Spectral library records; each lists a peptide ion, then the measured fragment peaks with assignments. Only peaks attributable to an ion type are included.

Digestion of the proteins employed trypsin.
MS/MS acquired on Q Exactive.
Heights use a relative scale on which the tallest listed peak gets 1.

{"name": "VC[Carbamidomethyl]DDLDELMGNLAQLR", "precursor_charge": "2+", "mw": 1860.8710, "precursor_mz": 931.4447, "x": [133.043,175.119,229.119,232.112,260.106,276.065,288.203,358.161,391.092,416.261,487.298,490.161,504.175,600.382,771.447,847.319,902.488,1015.567,1144.612,1259.637,1487.747,1602.773], "h": [0.16,0.60,0.13,0.14,0.49,0.21,0.11,0.12,0.64,0.21,0.22,0.16,0.11,0.09,1.00,0.09,0.73,0.37,0.17,0.59,0.13,0.37], "annotation": ["imm(C(cam))","y1","DL internal","a2","b2","C[Carbamidomethyl]D internal","y2","LDE internal","C[Carbamidomethyl]DD internal","y3","y4","b4","C[Carbamidomethyl]DDL internal","y5","y7","b7","y8","y9","y10","y11","y13","y14"]}
Estimated confidence: 99%

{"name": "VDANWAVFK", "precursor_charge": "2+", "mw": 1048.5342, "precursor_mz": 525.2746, "x": [84.081,87.056,88.040,120.081,129.103,130.087,147.113,159.092,187.108,215.103,258.145,276.171,286.140,294.181,301.114,372.167,393.250,443.204,464.288,640.272,650.366,764.409,835.447,950.475], "h": [0.19,0.05,0.05,1.00,0.29,0.15,0.32,0.15,0.37,0.43,0.02,0.04,0.06,0.22,0.07,0.14,0.14,0.09,0.13,0.02,0.10,0.05,0.13,0.14], "annotation": ["imm(K-NH3)","imm(N)","imm(D)","imm(F)","y1-H2O","y1-NH3","y1","imm(W)","a2","b2","a3","y2-H2O","b3","y2","DAN internal","ANW internal","y3","ANWA internal","y4","b6-NH3","y5","y6","y7","y8"]}
Estimated confidence: 99%

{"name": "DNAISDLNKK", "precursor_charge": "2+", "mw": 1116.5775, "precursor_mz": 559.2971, "x": [84.082,86.097,87.056,88.040,101.108,129.103,130.087,147.113,185.056,201.124,202.083,203.066,212.067,213.051,228.135,230.078,243.146,273.120,275.208,283.104,284.089,301.115,316.151,372.225,389.251,430.195,502.336,617.364,686.384,687.369,704.396,817.480,871.488,888.517], "h": [0.35,0.46,0.04,0.18,0.04,0.63,0.14,0.25,0.13,0.05,0.11,0.02,0.10,0.09,0.02,1.00,0.09,0.05,0.08,0.06,0.05,0.53,0.05,0.02,0.08,0.02,0.11,0.08,0.05,0.05,0.49,0.23,0.02,0.13], "annotation": ["imm(K-NH3)","imm(L/I)","imm(N)","a1","imm(K)","y1-H2O","y1-NH3","y1","SD-H2O internal","IS internal","a2","SD internal","b2-H2O","b2-NH3","LN internal","b2","NK internal","a3","y2","b3-H2O","b3-NH3","b3","ISD internal","y3-NH3","y3","SDLN internal","y4","y5","y6-H2O","y6-NH3","y6","y7","y8-NH3","y8"]}
Estimated confidence: 99%

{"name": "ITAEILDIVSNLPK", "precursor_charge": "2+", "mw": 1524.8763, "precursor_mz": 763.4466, "x": [129.102,130.086,147.113,155.082,173.092,187.144,197.128,201.087,215.139,226.155,229.119,244.165,268.165,286.176,301.151,302.134,314.171,328.187,342.202,357.250,387.224,397.208,414.235,415.219,427.255,471.292,500.307,528.303,558.325,657.393,770.477,885.504,998.589,1111.674,1240.715,1311.748], "h": [0.13,0.07,0.09,0.08,0.55,0.76,0.93,0.40,0.66,0.12,0.09,0.91,0.72,0.26,0.07,0.66,0.42,0.09,0.08,0.10,0.27,0.09,0.08,1.00,0.08,0.10,0.10,0.26,0.48,0.41,0.24,0.67,1.00,0.42,0.13,0.13], "annotation": ["y1-H2O","y1-NH3","y1","TA-H2O internal","TA internal","a2","b2-H2O","AE internal","b2","y2-H2O","LD internal","y2","b3-H2O","b3","VSN internal","TAE internal","AEI internal","DIV internal","ILD internal","y3","a4","b4-H2O","IVSN internal","b4","AEIL internal","y4","a5","b5","y5","y6","y7","y8","y9","y10","y11","y12"]}
Estimated confidence: 99%